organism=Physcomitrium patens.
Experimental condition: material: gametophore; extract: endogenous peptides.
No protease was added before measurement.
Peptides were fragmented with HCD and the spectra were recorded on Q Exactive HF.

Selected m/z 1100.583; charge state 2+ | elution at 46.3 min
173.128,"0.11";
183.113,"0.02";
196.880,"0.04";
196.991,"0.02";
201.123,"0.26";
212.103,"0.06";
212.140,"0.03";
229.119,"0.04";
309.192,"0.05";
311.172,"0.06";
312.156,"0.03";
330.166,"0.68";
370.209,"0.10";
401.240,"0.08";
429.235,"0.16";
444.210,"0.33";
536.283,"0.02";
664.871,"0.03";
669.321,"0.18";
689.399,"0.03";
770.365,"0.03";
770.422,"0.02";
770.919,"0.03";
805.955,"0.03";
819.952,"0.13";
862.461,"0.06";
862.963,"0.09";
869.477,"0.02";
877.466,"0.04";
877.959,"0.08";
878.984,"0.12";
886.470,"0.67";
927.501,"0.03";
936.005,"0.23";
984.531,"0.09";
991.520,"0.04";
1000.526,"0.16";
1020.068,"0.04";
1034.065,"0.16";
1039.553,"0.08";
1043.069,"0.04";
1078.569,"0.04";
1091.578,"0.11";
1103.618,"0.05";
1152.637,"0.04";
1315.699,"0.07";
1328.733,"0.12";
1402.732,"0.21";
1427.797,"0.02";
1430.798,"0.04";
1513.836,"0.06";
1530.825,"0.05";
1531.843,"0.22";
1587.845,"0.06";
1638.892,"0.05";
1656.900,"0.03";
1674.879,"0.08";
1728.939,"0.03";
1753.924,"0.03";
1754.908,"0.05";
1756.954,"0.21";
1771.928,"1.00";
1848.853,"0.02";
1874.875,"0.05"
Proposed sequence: TVEVPSGKSYIRLTPQPNVD (very high)
Modified residues: none
Chemical formula: C97H158N26O32
Cleavages seen: 16 of 19
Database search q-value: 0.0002
Identified fragments: 444.210: y4 | 669.321: y6 | 770.365: y7 | 1039.553: y9 | 1152.637: y10 | 1315.699: y11 | 1402.732: y12 | 1530.825: y13 | 1587.845: y14 | 1674.879: y15 | 1771.928: y16 | 886.470: y16^2 | 936.005: y17^2 | 1000.526: y18^2 | 201.123: b2 | 330.166: b3 | 429.235: b4 | 1430.798: b13 | 1531.843: b14 | 1756.954: b16 | 878.984: b16^2 | 927.501: b17^2 | 984.531: b18^2 | 1034.065: b19^2 | 1753.924: y16-18 | 1754.908: y16-17 | 877.466: y16-18^2 | 877.959: y16-17^2 | 991.520: y18-18^2 | 183.113: b2-18 | 312.156: b3-18 | 1513.836: b14-18 | 805.955: b15-18^2 | 173.128: a2 | 401.240: a4 | 1091.578: p-18^2 | 212.103: internal-PN | 229.119: internal-VE | 311.172: internal-PNV | 370.209: internal-PSGK | 536.283: internal-PQPNV